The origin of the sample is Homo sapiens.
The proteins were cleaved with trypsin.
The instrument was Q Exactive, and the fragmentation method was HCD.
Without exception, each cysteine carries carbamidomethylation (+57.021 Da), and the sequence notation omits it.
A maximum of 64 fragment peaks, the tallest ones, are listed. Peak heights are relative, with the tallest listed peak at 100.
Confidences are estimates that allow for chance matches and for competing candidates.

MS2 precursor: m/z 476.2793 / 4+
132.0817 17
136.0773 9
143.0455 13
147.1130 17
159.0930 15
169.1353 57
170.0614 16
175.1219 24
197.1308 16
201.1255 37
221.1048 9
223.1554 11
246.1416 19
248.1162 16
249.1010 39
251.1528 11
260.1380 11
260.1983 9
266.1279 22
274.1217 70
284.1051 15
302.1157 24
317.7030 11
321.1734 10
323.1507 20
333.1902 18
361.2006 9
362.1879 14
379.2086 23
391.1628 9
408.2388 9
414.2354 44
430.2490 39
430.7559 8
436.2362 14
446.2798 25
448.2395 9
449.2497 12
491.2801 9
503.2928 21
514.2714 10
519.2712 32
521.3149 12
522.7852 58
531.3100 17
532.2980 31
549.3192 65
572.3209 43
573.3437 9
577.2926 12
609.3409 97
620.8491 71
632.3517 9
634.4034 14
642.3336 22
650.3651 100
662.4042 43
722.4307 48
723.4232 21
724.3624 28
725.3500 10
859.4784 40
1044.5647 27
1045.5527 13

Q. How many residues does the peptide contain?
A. A total of 17 residues.

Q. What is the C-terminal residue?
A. Arginine, R.

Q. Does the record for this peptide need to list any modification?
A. None.

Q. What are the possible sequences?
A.
* QHILGLPVGQHIYLSAR (prob. 99%)

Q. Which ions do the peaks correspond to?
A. 175.1219 y1, 333.1902 y3, 446.2798 y4, 609.3409 y5, 722.4307 y6, 859.4784 y7, 430.2490 y7^2, 1044.5647 y9, 522.7852 y9^2, 572.3209 y10^2, 620.8491 y11^2, 414.2354 y11^3, 266.1279 b2, 379.2086 b3, 549.3192 b5, 662.4042 b6, 514.2714 y9-NH3^2, 248.1162 b2-H2O, 249.1010 b2-NH3, 361.2006 b3-H2O, 362.1879 b3-NH3, 531.3100 b5-H2O, 532.2980 b5-NH3, 169.1353 internal-PV-CO, 197.1308 internal-PV, 201.1255 internal-LS, 223.1554 internal-HI-CO, 251.1528 internal-HI, 323.1507 internal-GQH, 436.2362 internal-GQHI, 519.2712 internal-PVGQH, 136.0773 Imm-Y

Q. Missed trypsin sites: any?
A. No missed sites.

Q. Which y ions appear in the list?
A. y1, y3, y4, y5, y6, y7, y9, y10 and y11.

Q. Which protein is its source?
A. NADH-cytochrome b5 reductase 3 (CYB5R3, P00387), residues 68 to 84.

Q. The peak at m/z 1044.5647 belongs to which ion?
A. m/z 1044.5647 is assigned as y9, that is, the last 9 residues (GQHIYLSAR), charge 1+.